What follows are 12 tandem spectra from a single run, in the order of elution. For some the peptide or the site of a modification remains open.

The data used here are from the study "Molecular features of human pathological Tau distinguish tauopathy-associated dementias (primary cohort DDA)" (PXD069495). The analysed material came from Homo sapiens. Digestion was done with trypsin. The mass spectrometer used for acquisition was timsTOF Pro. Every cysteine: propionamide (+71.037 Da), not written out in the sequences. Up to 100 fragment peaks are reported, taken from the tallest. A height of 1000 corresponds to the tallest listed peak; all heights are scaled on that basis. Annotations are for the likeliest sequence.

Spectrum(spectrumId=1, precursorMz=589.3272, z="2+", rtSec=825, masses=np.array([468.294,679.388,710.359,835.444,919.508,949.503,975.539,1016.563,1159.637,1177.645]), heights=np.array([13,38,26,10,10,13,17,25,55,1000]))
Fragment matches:
- y4+, 468.294
- y6+ +PN, 679.388
- b7+, 710.359
- y8-NH3+, 919.508
- y9-NH3+, 1016.563
- parent+, 1177.645
Peptide call: GSPTRPNPPVR
Estimated confidence: about even, 60%

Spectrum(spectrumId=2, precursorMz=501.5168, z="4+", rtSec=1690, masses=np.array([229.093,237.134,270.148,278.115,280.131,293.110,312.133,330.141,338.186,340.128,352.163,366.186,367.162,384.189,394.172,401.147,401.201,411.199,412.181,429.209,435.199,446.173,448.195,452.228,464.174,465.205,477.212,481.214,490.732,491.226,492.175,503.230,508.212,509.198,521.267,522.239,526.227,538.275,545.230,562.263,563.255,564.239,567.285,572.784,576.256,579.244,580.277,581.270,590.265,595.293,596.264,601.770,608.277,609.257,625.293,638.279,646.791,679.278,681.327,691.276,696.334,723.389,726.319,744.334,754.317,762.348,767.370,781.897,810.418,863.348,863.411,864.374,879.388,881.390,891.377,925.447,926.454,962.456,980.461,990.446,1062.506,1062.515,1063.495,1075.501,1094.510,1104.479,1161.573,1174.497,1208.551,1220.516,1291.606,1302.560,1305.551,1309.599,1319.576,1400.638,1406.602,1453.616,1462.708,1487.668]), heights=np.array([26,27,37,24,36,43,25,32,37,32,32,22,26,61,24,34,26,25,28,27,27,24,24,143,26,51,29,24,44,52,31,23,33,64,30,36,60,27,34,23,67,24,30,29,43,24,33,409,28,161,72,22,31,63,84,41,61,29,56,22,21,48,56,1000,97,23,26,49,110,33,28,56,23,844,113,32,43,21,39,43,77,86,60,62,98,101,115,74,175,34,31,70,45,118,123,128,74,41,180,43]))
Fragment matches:
- y5+, 595.293
- y6+ +K, 723.389
- y7+ +S, 810.418
- y8+ +D, 925.447
- y9+ +H, 1062.506
- y10+ +V, 1161.573
- y12++ +AE, 681.327
- y13+ +T, 1462.708
- y4-NH3+, 481.214
- y10-NH3++, 572.784
Peptide call: AAISVVTAEVHDSKPHEGR
Estimated confidence: highly likely, 90%
Modified residues: none | Formula: C85H139N27O29 | Share of listed intensity explained: 12% | Species: Homo sapiens

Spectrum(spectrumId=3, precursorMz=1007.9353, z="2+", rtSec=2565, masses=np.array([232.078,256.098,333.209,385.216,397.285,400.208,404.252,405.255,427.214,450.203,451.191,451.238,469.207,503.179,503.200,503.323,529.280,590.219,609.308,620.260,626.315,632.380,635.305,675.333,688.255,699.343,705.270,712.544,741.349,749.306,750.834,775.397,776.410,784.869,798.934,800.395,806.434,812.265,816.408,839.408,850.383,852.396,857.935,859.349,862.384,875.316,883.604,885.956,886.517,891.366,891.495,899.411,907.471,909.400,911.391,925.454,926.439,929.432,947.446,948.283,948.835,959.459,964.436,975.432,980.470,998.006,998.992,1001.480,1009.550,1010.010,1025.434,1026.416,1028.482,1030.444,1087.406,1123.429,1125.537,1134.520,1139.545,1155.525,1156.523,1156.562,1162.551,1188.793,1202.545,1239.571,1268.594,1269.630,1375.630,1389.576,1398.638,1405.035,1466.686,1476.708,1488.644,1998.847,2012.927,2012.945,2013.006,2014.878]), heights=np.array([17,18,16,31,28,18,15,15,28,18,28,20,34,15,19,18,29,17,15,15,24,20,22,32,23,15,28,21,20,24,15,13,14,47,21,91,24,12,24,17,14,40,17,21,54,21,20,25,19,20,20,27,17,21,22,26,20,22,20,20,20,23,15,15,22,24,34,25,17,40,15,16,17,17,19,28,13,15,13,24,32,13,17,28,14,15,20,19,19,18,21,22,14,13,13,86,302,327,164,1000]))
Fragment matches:
- y3+ +VSK, 333.209
- y4+ +A, 404.252
- y5+ +V, 503.323
- y13++, 699.343
- b2+ +CG, 232.078
- b5+ +SPS, 503.200
- b7+ +DS, 705.270
- b11+, 1123.429
- b9-H2O+, 875.316
- parent+, 2014.878
Peptide call: CGSPSDSSTTEEMEVAVSK
Estimated confidence: highly likely, 90%
Modified residues: only the fixed ones | Formula: C79H131N21O36S2 | Share of listed intensity explained: 30% | Species: Homo sapiens

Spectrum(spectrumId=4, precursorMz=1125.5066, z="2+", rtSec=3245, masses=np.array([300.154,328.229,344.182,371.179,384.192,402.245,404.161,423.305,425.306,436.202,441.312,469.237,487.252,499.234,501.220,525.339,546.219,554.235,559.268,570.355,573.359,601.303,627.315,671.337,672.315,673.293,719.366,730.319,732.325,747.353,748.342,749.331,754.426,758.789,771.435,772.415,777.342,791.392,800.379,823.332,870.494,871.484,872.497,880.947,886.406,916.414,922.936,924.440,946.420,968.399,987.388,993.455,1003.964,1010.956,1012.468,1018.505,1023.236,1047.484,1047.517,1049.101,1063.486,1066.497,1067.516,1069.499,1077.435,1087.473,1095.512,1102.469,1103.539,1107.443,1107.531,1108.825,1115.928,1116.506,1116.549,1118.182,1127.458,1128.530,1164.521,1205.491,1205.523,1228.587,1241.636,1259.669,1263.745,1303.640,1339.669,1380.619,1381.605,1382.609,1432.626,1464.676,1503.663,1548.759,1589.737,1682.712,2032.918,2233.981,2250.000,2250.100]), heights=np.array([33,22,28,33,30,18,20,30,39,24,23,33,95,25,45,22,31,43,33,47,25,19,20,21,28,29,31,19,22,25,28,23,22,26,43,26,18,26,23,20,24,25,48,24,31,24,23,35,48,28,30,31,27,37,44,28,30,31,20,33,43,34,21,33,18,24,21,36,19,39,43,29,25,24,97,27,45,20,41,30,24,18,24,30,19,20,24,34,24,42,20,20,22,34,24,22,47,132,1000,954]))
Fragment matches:
- y4+, 487.252
- y8+, 886.406
- y13+, 1432.626
- y14+ +A, 1503.663
- y18++, 1010.956
- b3+ +TQC, 404.161
- b4+ +P, 501.220
- b6+ +VF, 747.353
- y4-H2O+, 469.237
- b6-NH3+, 730.319
- b7-H2O+, 800.379
- parent-H2O++, 1116.506
- parent+, 2250.000
Peptide call: TQCPVFAEVGCSPCGAPDQK
Estimated confidence: highly likely, 90%
Modified residues: only the fixed ones | Formula: C94H148N26O32S3 | Share of listed intensity explained: 28% | Species: Homo sapiens
Probably mixed in: ILTLESNVDTTANSSCQINR (2+, m/z 1125.56): y3+ 402.245, b4+ 441.312, b5+ 570.355, y6+ 791.392, b8+ 870.494, y12+ 1380.619

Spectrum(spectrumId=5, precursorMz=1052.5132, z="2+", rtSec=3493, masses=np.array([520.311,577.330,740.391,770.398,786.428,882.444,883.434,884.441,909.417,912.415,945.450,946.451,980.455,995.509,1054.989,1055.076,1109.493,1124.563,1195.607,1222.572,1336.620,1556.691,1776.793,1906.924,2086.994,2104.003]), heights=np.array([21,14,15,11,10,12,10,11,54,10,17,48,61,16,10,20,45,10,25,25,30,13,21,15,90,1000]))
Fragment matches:
- y8+, 909.417
- y9+ +A, 980.455
- y10+ +E, 1109.493
- y11+ +L, 1222.572
- y12+ +N, 1336.620
- y14+ +GY, 1556.691
- y16+ +GY, 1776.793
- y17++ +L, 945.450
- b8+, 882.444
- b9+ +L, 995.509
- b10+ +E, 1124.563
- b11+ +A, 1195.607
- parent+, 2104.003
Peptide call: TLLGYGYNLEAPDQDHAAR
Estimated confidence: highly likely, 90%
Modified residues: none | Formula: C92H138N26O31 | Share of listed intensity explained: 82% | Species: Homo sapiens

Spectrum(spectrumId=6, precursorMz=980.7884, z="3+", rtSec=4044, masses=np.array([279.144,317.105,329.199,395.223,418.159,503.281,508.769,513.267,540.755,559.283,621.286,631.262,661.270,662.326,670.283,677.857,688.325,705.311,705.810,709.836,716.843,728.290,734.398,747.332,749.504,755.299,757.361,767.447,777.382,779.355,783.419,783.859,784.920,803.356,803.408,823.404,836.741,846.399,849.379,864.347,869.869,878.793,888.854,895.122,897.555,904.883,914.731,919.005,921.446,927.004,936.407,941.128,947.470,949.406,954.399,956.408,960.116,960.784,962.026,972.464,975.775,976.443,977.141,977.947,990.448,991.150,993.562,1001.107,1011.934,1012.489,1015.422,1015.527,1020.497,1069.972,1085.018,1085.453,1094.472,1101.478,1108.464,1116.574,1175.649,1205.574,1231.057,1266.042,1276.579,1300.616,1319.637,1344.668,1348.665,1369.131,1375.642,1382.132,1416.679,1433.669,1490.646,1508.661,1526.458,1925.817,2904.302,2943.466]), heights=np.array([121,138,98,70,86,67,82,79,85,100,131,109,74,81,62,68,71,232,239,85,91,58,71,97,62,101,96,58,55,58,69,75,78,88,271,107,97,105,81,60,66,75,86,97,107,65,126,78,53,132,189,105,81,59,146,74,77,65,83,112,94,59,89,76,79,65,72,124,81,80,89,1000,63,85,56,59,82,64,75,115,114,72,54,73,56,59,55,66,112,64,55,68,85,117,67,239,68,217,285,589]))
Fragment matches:
- y6+, 734.398
- y9+ +PSP, 1015.527
- y10+ +T, 1116.574
- y13+ +GDS, 1375.642
- y13++, 688.325
- y14++ +G, 716.843
- b14++, 705.311
- b15+ +V, 1508.661
- b20+, 1925.817
- b21++ +P, 1011.934
- y12-H2O+, 1300.616
- y15-H2O++, 757.361
- b15-H2O+, 1490.646
- b20-H2O++, 954.399
- PLAGSS internal, 513.267
- b14++ isotope, 705.810
Peptide call: DMPHPLAGSSSEEAVGGDSTPSPDLLM(+15.99)AR
Estimated confidence: highly likely, 90%
Modified residues: oxidation on M27 | Formula: C121H194N34O47S2 | Share of listed intensity explained: 27% | Species: Homo sapiens

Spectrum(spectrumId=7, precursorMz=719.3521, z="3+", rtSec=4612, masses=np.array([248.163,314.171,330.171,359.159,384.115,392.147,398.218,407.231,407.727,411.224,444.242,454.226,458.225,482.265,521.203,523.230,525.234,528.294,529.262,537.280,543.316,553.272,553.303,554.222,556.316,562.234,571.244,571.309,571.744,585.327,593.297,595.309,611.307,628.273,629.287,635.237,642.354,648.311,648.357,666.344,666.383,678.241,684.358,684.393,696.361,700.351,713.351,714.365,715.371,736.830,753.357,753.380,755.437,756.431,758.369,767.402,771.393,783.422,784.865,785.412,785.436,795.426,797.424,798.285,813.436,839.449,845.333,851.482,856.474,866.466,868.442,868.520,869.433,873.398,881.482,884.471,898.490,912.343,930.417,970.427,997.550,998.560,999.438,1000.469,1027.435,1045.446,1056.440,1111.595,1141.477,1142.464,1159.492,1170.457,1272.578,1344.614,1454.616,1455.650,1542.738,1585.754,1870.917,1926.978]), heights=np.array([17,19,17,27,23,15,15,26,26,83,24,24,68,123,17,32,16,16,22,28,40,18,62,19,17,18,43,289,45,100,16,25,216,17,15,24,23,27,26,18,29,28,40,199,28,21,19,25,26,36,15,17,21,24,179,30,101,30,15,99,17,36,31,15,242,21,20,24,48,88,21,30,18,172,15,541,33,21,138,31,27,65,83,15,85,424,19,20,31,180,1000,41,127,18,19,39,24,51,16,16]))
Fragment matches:
- y7+, 756.431
- y8+ +G, 813.436
- y8++, 407.231
- y9+ +A, 884.471
- b12+, 1272.578
- b16++, 784.865
- y5-NH3+, 571.309
- b12-NH3++, 628.273
- parent-H2O+++, 713.351
Peptide call: (+42.01)-GRVGGM(+15.99)AQPM(+15.99)GRAGAPKPMGR
Estimated confidence: about even, 40%
Competing matches: ELVSCSNCTDYQARRLR (less likely, 15%)

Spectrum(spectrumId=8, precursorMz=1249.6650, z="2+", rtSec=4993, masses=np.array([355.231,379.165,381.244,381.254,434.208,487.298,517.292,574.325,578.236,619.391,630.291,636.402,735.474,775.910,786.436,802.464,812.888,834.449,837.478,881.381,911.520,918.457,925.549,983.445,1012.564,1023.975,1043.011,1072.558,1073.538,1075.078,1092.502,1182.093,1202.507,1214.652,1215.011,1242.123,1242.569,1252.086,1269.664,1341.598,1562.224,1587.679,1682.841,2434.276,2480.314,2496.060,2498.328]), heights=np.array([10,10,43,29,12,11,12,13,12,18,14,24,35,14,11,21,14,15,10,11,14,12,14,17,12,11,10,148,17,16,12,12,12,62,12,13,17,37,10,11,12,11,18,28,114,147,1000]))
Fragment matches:
- y4+, 487.298
- y5+ +S, 574.325
- y11+, 1214.652
- y20++, 1072.558
- b3+ +QLI, 355.231
- b6+ +PAL, 636.402
- b7+ +V, 735.474
- b9+ +NY, 1012.564
- y8-H2O+, 911.520
- b6-NH3+, 619.391
- parent+, 2498.328
Peptide call: QLIPALVNYSQGGEVQQVSQAIR
Estimated confidence: highly likely, 90%
Modified residues: none | Formula: C109H180N32O35 | Share of listed intensity explained: 63% | Species: Homo sapiens

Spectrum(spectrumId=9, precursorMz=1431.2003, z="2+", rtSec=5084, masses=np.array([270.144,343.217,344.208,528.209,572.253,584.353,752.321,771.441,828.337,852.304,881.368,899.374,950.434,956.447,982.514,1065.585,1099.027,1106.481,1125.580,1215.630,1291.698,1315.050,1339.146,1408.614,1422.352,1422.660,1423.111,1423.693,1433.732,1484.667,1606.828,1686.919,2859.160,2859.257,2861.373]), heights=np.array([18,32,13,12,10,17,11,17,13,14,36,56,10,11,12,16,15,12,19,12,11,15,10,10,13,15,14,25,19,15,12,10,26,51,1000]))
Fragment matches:
- y5+, 584.353
- y10+, 1065.585
- b7+, 828.337
- b8+ +A, 899.374
- b13+, 1484.667
- b3-H2O+, 270.144
- b8-H2O+, 881.368
- parent-NH3++, 1422.660
- parent+, 2861.373
Peptide call: SVTDYDFAPFLNNSPQQNPAAQIPAR
Estimated confidence: about even, 60%

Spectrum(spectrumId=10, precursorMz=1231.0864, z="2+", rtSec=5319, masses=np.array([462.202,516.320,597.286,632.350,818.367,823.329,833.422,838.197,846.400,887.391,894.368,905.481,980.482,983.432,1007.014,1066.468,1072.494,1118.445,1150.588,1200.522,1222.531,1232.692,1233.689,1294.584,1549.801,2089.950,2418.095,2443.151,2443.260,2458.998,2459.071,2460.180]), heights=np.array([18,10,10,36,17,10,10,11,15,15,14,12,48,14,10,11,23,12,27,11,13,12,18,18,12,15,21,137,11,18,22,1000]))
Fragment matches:
- y5+, 632.350
- y7+ +NS, 833.422
- y8+ +F, 980.482
- y10+ +GI, 1150.588
- y14+, 1549.801
- b4+, 462.202
- b9+, 983.432
- b7-H2O+, 823.329
- b8-H2O+, 894.368
- b12-NH3+, 1294.584
Peptide call: M(+15.99)SNIYESAANTLGIFNSPCLTK
Estimated confidence: highly likely, 90%
Modified residues: oxidation on M1 | Formula: C106H169N27O36S2 | Share of listed intensity explained: 13% | Species: Homo sapiens

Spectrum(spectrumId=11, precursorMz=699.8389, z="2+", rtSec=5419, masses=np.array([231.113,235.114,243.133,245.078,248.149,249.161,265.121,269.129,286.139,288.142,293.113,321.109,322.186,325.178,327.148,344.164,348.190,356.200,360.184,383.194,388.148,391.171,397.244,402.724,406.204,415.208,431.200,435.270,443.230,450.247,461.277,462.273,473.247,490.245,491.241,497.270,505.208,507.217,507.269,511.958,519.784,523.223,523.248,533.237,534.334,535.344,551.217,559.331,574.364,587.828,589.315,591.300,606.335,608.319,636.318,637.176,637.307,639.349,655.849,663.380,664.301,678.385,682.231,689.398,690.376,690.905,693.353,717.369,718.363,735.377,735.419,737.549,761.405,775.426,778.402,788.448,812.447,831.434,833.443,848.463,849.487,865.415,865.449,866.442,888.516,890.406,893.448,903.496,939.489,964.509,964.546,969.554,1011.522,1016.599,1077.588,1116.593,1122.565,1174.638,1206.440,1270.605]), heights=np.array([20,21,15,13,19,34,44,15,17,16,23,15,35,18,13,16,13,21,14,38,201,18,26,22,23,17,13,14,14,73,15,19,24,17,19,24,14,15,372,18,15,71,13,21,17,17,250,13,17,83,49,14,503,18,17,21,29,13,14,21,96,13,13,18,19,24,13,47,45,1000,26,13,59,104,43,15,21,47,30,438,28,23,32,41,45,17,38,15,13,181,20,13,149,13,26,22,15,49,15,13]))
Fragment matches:
- y2+ +FR, 322.186
- y3+ +Q, 450.247
- y4+ +G, 507.269
- y5+ +V, 606.335
- y6+ +E, 735.377
- y7+ +I, 848.463
- y8+ +Y, 1011.522
- b3+ +(-17.03)-QFE, 388.148
- b4+ +Y, 551.217
- b5+ +I, 664.301
- y4-NH3+, 490.245
- y5-NH3+, 589.315
- y6-H2O+, 717.369
- y6-NH3+, 718.363
- y7-NH3+, 831.434
- y8-H2O++, 497.270
- y9-H2O+, 1122.565
- y10-NH3+, 1270.605
- a2+, 231.113
- IE internal, 243.133
- EVG internal, 286.139
- EY internal, 293.113
Peptide call: (-17.03)-QFEYIEVGQFR
Estimated confidence: almost certain, 99%
Modified residues: cyclisation to pyroglutamate on the N-terminus | Formula: C66H91N15O19 | Share of listed intensity explained: 63% | Species: Homo sapiens

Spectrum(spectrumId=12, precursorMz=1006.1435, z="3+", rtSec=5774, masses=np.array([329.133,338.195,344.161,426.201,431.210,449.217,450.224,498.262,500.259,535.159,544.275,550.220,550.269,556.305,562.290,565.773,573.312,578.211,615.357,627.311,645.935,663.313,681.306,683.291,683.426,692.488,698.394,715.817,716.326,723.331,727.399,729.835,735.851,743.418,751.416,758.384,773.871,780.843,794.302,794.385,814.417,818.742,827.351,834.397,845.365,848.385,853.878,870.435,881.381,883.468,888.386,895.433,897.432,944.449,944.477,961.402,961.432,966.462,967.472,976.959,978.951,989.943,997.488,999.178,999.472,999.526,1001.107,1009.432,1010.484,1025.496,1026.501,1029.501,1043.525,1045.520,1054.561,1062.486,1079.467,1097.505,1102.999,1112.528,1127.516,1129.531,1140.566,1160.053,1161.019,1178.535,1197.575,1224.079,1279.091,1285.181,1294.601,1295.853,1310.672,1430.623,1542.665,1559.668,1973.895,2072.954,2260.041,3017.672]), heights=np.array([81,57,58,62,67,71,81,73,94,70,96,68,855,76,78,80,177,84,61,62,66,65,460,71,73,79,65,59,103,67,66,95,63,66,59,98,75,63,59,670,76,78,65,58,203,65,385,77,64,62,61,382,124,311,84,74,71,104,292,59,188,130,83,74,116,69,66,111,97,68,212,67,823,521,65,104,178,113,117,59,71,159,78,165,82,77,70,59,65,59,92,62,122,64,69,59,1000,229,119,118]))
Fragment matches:
- y3+ +QCK, 449.217
- y4+ +T, 550.269
- y5+ +M, 681.306
- y6+ +L, 794.385
- y7+ +T, 895.433
- y8+ +A, 966.462
- y9+ +Y, 1129.531
- y12+ +GDE, 1430.623
- y12++, 715.817
- y13+ +E, 1559.668
- y14++ +F, 853.878
- y17+ +PGL, 1973.895
- y18+ +V, 2072.954
- y23++, 1279.091
- b5+, 573.312
- b7+ +AN, 758.384
- b9+ +GE, 944.449
- b10+ +V, 1043.525
- b11+ +P, 1140.566
- b12+ +G, 1197.575
- b13+ +L, 1310.672
- y14-NH3++, 845.365
- y17-NH3++, 978.951
- y21-NH3++, 1178.535
- b3-H2O+, 329.133
- b6-NH3+, 627.311
- b10-H2O+, 1025.496
- b10-NH3+, 1026.501
- PGLFE internal, 544.275
Peptide call: MNTLLANGEVPGLFEGDEYATLMTQCK
Estimated confidence: almost certain, 99%
Modified residues: only the fixed ones | Formula: C130H206N32O44S3 | Share of listed intensity explained: 53% | Species: Homo sapiens